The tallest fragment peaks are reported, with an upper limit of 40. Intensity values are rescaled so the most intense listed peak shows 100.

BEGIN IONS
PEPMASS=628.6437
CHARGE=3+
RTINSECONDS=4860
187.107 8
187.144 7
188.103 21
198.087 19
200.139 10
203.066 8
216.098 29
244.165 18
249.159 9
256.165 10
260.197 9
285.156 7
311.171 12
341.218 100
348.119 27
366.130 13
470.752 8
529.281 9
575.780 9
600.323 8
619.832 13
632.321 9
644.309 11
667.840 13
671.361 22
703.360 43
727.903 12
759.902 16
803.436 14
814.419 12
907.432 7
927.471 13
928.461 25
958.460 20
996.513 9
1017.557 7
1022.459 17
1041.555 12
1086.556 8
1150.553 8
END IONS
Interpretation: DSYIAALKDEQEAM(ox)RK (very high)
Modifications: oxidation on M14; Elemental formula: C79H130N22O29S; Precursor error: -0.1 ppm; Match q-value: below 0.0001; Measured neutral mass: 1882.909 Da
Annotation: b2 = 203.066; internal IAA = 256.165; b3-H2O = 348.119; b3 = 366.130; y9(2+) = 575.780; y10-CH4SO(2+) = 600.323; y10(2+) = 632.321; y11(2+) = 667.840; y12-CH4SO(2+) = 671.361; y12(2+) = 703.360; y13-CH4SO(2+) = 727.903; y13(2+) = 759.902; y7 = 907.432; y8-CH4SO = 958.460; y8 = 1022.459; y9-CH4SO = 1086.556; y9 = 1150.553

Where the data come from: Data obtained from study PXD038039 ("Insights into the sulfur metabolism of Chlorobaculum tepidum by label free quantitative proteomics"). The sample was sourced from Chlorobaculum tepidum TLS. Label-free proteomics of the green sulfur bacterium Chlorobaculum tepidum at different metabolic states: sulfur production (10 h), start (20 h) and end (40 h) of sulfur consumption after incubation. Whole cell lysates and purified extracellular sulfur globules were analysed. The digestion used trypsin. Ions fragmented via HCD.